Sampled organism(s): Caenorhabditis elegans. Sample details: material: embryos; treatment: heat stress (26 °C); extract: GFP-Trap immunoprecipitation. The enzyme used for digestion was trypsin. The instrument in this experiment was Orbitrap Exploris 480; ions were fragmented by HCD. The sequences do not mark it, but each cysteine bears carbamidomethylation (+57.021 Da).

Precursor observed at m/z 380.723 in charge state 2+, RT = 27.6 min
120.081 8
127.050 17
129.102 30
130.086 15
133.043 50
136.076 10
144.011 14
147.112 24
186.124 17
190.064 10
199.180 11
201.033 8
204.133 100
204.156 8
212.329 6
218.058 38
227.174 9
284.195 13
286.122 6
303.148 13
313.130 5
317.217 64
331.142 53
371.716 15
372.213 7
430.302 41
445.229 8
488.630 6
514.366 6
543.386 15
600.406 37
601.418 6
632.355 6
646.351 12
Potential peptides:
1. CGLIIGK (0.99)
Molecular formula: C33H61N9O9S
Share of listed intensity explained: 83%
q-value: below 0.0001
Protein: K Homology domain-containing protein (fubl-1, Q17936)
Measured neutral mass: 759.431 Da
Residues the ladder does not order: none
Peak assignments:
| m/z | ion |
|---|---|
| 129.102 | y1-H2O |
| 130.086 | y1-NH3 |
| 133.043 | a1 |
| 147.112 | y1 |
| 186.124 | y2-H2O |
| 190.064 | a2 |
| 199.180 | int(LI-CO) |
| 204.133 | y2 |
| 218.058 | b2 |
| 227.174 | int(LI) |
| 284.195 | int(GLI) |
| 303.148 | a3 |
| 313.130 | b3-H2O |
| 317.217 | y3 |
| 331.142 | b3 |
| 371.716 | p-H2O²⁺ |
| 372.213 | p-NH3²⁺ |
| 430.302 | y4 |
| 543.386 | y5 |
| 600.406 | y6 |